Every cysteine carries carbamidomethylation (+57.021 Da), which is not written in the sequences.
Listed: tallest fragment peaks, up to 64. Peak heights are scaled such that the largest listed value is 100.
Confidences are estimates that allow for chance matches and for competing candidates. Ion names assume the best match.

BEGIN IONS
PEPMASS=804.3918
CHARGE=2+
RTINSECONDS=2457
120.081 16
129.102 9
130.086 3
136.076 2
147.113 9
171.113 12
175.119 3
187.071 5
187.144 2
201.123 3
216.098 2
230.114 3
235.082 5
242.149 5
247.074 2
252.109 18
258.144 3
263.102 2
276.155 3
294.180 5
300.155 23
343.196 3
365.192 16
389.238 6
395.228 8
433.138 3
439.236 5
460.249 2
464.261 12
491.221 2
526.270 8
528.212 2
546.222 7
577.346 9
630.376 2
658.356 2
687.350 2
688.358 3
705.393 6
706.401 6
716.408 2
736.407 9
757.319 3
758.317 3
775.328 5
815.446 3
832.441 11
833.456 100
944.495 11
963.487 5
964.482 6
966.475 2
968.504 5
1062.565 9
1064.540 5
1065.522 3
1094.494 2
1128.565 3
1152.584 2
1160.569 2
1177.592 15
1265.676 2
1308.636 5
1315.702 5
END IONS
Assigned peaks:
147.113	y1 +K
294.180	y2 +F
395.228	y3 +T
526.270	y4 +M
736.407	y6 +PI
833.456	y7 +P
1062.565	y9 +TQ
1177.592	y10 +D
1308.636	y11 +M
171.113	b2 +LG
300.155	b3 +E
546.222	b5 +MD
775.328	b7 +TQ
129.102	y1-H2O
130.086	y1-NH3
815.446	y7-H2O
944.495	y8-NH3
1160.569	y10-NH3
528.212	b5-H2O
757.319	b7-H2O
187.071	int GE
230.114	int TQ
247.074	int MD
433.138	int GEMD
439.236	int PPIM
687.350	int PPIMTF
120.081	F immonium
Putative peptide: LGEMDTQPPIMTFK, probability 0.99
Molecular formula: C71H114N16O22S2 | Calculated monoisotopic mass: 1606.7735 Da | Error: -2.8 ppm | Explained intensity: 62% | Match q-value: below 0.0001 | From protein: Serrate RNA effector molecule homolog (NEZAVI_LOCUS1492, A0A9P0E3L2) | Measured neutral mass: 1606.769 Da

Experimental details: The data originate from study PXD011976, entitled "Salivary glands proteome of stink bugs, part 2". Biological source: Nezara viridula. The proteins were cleaved with trypsin. The experiment used Q Exactive Plus as its mass spectrometer.